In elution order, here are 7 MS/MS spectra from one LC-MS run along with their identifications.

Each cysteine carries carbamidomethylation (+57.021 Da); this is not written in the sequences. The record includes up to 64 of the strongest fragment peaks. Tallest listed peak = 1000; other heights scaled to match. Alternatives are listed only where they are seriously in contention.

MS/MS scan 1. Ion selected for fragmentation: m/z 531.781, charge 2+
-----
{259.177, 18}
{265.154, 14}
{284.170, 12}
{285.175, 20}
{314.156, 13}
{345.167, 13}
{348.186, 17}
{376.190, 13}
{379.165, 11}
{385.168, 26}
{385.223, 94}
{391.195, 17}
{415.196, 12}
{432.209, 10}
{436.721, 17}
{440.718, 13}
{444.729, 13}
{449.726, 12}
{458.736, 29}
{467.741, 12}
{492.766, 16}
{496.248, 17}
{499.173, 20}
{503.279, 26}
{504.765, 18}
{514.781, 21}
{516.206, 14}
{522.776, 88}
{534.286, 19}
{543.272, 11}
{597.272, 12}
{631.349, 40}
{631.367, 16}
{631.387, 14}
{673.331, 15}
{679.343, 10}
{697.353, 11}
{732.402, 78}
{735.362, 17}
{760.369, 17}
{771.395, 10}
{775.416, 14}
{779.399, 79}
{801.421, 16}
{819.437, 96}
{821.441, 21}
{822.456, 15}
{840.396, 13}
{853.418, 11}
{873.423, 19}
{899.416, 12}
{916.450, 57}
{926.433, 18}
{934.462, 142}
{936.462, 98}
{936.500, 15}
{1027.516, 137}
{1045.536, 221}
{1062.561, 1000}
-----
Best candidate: KDSTVFTHK - 0.99
Ion assignments: 284.170 y2+; 385.223 y3+; 631.349 y5+; 732.402 y6+; 819.437 y7+; 934.462 y8+; 467.741 y8++; 432.209 b4+; 779.399 b7+; 916.450 b8+; 458.736 b8++; 801.421 y7-H2O+; 899.416 b8-NH3+; 449.726 b8-H2O++; 522.776 precursor-H2O++; 1062.561 precursor+

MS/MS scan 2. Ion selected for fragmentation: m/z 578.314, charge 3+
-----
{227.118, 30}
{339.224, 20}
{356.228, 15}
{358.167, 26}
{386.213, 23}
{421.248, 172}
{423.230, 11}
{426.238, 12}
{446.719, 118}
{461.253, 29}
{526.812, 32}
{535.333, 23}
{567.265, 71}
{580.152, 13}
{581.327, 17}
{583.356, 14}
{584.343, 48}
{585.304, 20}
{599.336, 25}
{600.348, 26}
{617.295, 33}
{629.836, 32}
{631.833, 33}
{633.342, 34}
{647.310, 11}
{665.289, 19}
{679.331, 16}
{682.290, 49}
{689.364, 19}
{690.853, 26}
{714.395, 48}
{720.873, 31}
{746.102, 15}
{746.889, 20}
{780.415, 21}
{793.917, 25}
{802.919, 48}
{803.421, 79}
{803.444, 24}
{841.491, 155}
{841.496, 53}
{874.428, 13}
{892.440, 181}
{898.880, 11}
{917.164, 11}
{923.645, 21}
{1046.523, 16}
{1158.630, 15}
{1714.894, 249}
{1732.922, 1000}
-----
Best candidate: KNIDNKKPIDYQEK - 0.90
Ion assignments: 892.440 y7+; 446.719 y7++; 631.833 y10++; 689.364 y11++; 802.919 y13++; 356.228 b3+; 585.304 b5+; 841.491 b7+; 421.248 b7++; 793.917 b13++; 665.289 y5-NH3+; 874.428 y7-H2O+; 461.253 b8-NH3++; 720.873 b12-NH3++; 1732.922 precursor+; 617.295 internal-PIDYQ; 803.421 y13++ iso1

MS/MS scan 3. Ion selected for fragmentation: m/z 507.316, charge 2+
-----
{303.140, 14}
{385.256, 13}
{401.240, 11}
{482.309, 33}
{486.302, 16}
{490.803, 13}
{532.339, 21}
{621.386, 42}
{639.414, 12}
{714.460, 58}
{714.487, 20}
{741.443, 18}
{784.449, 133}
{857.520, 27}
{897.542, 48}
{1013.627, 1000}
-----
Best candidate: VIYRPIPR - 0.90
Ion assignments: 385.256 y3+; 482.309 y4+; 401.240 y6++; 621.386 y5-NH3+; 784.449 y6-NH3+; 897.542 y7-NH3+; 1013.627 precursor+

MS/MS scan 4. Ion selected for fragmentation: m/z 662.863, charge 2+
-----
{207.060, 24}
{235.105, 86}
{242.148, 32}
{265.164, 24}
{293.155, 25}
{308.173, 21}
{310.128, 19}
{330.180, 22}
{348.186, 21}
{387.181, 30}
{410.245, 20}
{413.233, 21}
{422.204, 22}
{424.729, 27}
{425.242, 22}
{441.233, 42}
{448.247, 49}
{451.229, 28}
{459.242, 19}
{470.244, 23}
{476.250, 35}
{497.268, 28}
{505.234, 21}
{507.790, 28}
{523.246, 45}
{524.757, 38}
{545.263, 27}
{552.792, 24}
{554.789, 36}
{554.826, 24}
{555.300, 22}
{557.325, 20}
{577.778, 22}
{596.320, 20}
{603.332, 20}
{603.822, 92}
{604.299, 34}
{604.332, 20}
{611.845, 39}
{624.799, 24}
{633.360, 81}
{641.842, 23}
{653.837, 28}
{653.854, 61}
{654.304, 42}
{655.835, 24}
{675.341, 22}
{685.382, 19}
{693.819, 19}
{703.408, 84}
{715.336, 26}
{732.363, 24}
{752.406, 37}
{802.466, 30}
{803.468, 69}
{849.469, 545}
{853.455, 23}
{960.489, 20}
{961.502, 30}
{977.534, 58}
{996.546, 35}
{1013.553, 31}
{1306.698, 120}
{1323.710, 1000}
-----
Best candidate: YALQPEITYVK - 0.90
Ion assignments: 752.406 y6+; 849.469 y7+; 425.242 y7++; 977.534 y8+; 235.105 b2+; 348.186 b3+; 476.250 b4+; 960.489 y8-NH3+; 330.180 b3-H2O+; 555.300 b5-H2O+; 653.854 precursor-H2O++; 441.233 internal-PEIT; 604.299 internal-PEITY

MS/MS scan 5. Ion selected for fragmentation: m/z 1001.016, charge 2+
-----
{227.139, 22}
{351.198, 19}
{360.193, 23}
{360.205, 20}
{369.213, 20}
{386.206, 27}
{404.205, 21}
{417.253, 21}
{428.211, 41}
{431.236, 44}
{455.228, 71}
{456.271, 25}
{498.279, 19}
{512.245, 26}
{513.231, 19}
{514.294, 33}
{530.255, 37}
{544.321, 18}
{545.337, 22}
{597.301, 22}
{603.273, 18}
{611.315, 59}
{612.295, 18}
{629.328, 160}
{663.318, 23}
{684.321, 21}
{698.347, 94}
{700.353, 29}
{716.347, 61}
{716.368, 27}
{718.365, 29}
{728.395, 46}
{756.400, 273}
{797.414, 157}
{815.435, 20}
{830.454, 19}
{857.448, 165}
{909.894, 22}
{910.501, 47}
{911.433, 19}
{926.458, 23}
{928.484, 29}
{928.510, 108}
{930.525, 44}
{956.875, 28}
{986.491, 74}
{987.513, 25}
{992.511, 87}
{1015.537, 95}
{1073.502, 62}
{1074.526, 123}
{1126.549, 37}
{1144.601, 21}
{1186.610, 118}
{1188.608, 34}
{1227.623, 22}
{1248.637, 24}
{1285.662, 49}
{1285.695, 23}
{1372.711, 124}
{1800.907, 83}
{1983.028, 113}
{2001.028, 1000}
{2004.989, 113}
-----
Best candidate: SINASGVSVISETPDIANAR - 0.99
Ion assignments: 360.205 y3+; 431.236 y4+; 544.321 y5+; 756.400 y7+; 857.448 y8+; 986.491 y9+; 1073.502 y10+; 1186.610 y11+; 1285.662 y12+; 1372.711 y13+; 1800.907 y18+; 386.206 b4+; 530.255 b6+; 629.328 b7+; 716.368 b8+; 815.435 b9+; 928.510 b10+; 1015.537 b11+; 1144.601 b12+; 455.228 b5-H2O+; 512.245 b6-H2O+; 513.231 b6-NH3+; 611.315 b7-H2O+; 612.295 b7-NH3+; 698.347 b8-H2O+; 797.414 b9-H2O+; 910.501 b10-H2O+; 1227.623 b13-H2O+; 992.511 precursor-NH3++; 2001.028 precursor+

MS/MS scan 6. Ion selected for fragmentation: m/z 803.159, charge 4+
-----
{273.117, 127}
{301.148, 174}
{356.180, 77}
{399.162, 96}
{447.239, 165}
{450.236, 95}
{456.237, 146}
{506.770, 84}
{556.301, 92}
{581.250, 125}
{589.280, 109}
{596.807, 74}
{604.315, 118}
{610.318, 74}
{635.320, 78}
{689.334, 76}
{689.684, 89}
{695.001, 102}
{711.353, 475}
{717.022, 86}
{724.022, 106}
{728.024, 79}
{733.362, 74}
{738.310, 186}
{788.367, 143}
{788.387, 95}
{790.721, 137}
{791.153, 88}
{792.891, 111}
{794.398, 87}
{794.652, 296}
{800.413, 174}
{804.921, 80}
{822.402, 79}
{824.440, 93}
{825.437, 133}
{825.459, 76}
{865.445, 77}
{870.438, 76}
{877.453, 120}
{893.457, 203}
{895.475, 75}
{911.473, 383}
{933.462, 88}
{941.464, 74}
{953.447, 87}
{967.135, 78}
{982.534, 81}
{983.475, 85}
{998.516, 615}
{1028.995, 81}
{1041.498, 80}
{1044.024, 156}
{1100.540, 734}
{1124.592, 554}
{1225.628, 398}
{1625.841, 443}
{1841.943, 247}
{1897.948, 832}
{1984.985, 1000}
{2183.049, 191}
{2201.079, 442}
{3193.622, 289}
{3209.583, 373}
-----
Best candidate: IQHAGGFISVNTSGNTIDANTIPIPKDDADK - 0.90
Ion assignments: 788.387 y7+; 998.516 y9+; 556.301 y10++; 1625.841 y15+; 1897.948 y18+; 1984.985 y19+; 1100.540 y21++; 711.353 b7+; 356.180 b7++; 824.440 b8+; 911.473 b9+; 456.237 b9++; 1124.592 b11+; 1225.628 b12+; 792.891 b16++; 273.117 y5-H2O++; 804.921 y15-NH3++; 2183.049 y21-NH3+; 893.457 b9-H2O+; 447.239 b9-H2O++; 604.315 b12-H2O++; 733.362 b15-H2O++; 933.462 b19-H2O++; 1041.498 b21-NH3++; 301.148 internal-SVN

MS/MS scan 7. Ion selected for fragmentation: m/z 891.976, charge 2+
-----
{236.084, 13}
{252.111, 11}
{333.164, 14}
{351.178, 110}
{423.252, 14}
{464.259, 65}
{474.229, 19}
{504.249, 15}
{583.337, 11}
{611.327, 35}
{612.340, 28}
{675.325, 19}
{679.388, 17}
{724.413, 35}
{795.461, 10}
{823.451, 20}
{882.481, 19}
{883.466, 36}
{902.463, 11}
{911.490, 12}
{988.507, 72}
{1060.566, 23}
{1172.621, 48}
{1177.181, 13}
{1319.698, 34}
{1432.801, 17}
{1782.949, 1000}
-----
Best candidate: HNVLFIADEVQTGIAR - 0.90
Ion assignments: 988.507 y9+; 1172.621 y11+; 1319.698 y12+; 1432.801 y13+; 823.451 y15++; 252.111 b2+; 351.178 b3+; 464.259 b4+; 611.327 b5+; 724.413 b6+; 795.461 b7+; 333.164 b3-H2O+; 583.337 a5+; 883.466 precursor-NH3++; 1782.949 precursor+

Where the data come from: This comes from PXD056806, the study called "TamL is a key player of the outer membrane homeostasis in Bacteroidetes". The specimen is from Flavobacterium johnsoniae. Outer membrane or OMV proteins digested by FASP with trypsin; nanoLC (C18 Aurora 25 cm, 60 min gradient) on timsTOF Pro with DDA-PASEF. The sample: medium: CYE medium. Protein cleavage by trypsin. Data were collected on timsTOF Pro.